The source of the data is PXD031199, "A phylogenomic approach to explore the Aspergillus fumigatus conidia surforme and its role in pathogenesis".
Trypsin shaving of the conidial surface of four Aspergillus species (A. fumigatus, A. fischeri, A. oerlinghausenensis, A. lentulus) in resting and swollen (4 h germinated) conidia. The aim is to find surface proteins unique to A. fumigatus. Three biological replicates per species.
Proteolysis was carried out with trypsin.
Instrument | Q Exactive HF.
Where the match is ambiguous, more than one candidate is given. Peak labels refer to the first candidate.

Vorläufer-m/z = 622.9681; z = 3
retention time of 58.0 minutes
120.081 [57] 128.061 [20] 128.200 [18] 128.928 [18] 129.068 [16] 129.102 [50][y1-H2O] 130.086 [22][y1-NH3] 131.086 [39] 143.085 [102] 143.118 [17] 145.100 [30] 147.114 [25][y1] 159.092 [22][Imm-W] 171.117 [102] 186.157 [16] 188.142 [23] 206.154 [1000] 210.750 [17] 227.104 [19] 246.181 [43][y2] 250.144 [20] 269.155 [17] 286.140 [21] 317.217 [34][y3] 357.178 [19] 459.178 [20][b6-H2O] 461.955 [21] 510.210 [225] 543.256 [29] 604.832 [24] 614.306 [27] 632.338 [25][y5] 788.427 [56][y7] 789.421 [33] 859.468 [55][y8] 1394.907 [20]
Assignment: SSGSGTMSDVVAGVEWAVK
Certainty: fairly high, 90%
Other candidates: none found
PTMs: none | Molecular formula: C79H127N21O29S | Calculated monoisotopic mass: 1865.8829 Da | Share of listed intensity explained: 15% | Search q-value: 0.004